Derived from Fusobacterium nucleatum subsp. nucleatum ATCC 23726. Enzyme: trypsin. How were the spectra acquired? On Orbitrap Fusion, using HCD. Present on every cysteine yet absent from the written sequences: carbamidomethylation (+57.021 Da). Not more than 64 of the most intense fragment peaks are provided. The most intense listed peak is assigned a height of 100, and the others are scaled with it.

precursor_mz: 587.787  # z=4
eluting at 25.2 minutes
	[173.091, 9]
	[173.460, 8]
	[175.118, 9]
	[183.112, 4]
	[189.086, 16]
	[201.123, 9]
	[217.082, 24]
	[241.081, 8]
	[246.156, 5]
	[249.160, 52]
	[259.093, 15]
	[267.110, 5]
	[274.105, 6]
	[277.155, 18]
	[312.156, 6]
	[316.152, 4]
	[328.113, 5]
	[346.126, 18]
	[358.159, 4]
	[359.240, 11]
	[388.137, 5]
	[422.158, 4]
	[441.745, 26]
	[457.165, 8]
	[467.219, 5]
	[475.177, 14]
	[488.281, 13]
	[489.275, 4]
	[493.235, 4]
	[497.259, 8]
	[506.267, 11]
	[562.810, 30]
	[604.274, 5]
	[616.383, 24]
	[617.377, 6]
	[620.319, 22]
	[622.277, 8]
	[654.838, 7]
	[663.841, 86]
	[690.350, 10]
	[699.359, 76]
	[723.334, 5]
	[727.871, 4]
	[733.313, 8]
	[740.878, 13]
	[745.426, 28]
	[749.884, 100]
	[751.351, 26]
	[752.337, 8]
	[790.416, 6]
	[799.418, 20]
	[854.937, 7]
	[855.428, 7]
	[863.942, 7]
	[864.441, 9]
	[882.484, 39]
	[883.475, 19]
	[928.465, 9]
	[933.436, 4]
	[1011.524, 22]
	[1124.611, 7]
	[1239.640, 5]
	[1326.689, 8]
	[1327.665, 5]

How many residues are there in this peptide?
It contains 20 residues.

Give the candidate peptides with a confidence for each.
YLSEEEVTASDLEHEKEIAR
P(correct): 99%

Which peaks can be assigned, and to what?
175.118 (y1) | 183.112 (LS-H2O internal) | 189.086 (SE-CO internal) | 201.123 (LS internal) | 217.082 (SE internal) | 241.081 (EE-H2O internal) | 246.156 (y2) | 249.160 (a2) | 259.093 (EE internal) | 267.110 (EH internal) | 274.105 (ASD internal) | 277.155 (b2) | 316.152 (SDL internal) | 328.113 (SEE-H2O internal) | 346.126 (SEE internal) | 359.240 (y3) | 388.137 (EEE internal) | 441.745 (y7++) | 488.281 (y4) | 493.235 (b4) | 497.259 (y8-H2O++) | 506.267 (y8++) | 562.810 (y9++) | 604.274 (b5-H2O) | 616.383 (y5) | 620.319 (y10++) | 622.277 (b5) | 654.838 (y11-H2O++) | 663.841 (y11++) | 690.350 (y12-H2O++) | 699.359 (y12++) | 733.313 (b6-H2O) | 740.878 (y13-H2O++) | 745.426 (y6) | 749.884 (y13++) | 790.416 (y14-H2O++) | 799.418 (y14++) | 854.937 (y15-H2O++) | 855.428 (y15-NH3++) | 863.942 (y15++) | 864.441 (y15++ 13C) | 882.484 (y7) | 928.465 (y16++) | 933.436 (b8-H2O) | 1011.524 (y8) | 1124.611 (y9) | 1239.640 (y10) | 1326.689 (y11)